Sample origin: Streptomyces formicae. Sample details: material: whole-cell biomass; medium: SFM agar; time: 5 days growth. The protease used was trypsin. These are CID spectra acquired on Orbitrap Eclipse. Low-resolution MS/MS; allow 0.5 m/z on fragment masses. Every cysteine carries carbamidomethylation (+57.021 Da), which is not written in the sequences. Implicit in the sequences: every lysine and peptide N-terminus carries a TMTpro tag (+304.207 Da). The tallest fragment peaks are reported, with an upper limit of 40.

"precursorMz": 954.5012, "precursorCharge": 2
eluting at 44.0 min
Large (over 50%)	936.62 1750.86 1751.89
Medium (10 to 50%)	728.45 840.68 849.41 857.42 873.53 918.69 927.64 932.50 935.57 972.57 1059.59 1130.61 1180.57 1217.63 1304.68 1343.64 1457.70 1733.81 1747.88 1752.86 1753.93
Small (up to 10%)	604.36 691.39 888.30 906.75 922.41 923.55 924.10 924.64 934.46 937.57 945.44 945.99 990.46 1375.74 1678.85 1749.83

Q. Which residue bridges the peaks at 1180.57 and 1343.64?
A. The distance between the peaks is 163.07, which fits the residue mass of tyrosine (Y), 163.06.

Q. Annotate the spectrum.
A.
728.45 y3
857.42 y4
1059.59 y6
1130.61 y7
1217.63 y8
1304.68 y9
1375.74 y10
604.36 b4
691.39 b5
849.41 b7
1180.57 b10
1343.64 b11
1457.70 b12
932.50 b8-H2O
945.44 prec-H2O^2+

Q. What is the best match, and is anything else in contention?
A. GGNASSATTEYNK, probability 99%

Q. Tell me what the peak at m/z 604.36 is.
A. Assignment for m/z 604.36: b4, i.e. the first 4 residues (GGNA), charge 1+.

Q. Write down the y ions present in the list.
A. y3, y4, y6, y7, y8, y9 and y10.

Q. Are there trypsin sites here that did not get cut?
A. Missed cleavages: none.

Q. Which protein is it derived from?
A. Peptidoglycan bound protein (LPXTG motif) (KY5_7238c, A0A291QL68), residues 805 to 817.